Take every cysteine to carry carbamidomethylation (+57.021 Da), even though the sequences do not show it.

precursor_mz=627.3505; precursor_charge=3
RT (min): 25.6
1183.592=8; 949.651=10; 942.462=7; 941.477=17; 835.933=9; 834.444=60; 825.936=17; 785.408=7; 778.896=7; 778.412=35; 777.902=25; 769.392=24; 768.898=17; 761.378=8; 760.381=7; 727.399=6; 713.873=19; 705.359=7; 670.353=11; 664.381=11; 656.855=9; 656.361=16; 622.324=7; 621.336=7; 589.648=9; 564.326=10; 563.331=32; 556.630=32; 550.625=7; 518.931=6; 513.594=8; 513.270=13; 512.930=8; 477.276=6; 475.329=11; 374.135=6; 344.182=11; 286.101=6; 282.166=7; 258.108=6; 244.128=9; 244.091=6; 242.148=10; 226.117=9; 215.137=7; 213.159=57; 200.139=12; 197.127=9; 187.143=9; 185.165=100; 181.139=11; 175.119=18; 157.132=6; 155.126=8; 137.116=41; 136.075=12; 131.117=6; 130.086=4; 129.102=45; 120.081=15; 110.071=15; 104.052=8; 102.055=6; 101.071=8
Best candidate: LVIQDKNKYNTPKYR
Reliability: 0.99
Mods: none
Formula: C85H138N24O24
Calculated monoisotopic mass: 1879.0316 Da
Precursor error: -1.0 ppm
Intensity explained: 57%
Protein match: Large ribosomal subunit protein uL18 (RPL5, P46777)
Measured neutral mass: 1879.030 Da
Order taken from the database: L1-V2, K6-K8, P12-Y14
Annotated peaks:
| m/z | ion |
|---|---|
| 101.071 | imm. Q |
| 136.075 | imm. Y |
| 175.119 | y1 |
| 185.165 | a2 |
| 213.159 | b2 |
| 242.148 | internal-IQ |
| 244.091 | internal-QD |
| 244.128 | internal-DK |
| 282.166 | y4++ |
| 556.630 | y13+++ |
| 563.331 | y4 |
| 621.336 | precursor-H2O+++ |
| 656.361 | y10++ |
| 664.381 | y5 |
| 705.359 | y11-NH3++ |
| 713.873 | y11++ |
| 768.898 | y12-H2O++ |
| 769.392 | y12-NH3++ |
| 777.902 | y12++ |
| 778.412 | y6 |
| 825.936 | y13-NH3++ |
| 834.444 | y13++ |
| 941.477 | y7 |

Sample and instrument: Sample source (organism): Homo sapiens. Sample details: material: cell lysate; method: SILAC, Q Exactive; silac pair: MCF-10A vs MCF-7. The proteins were cleaved with trypsin. Ion dissociation was performed by HCD.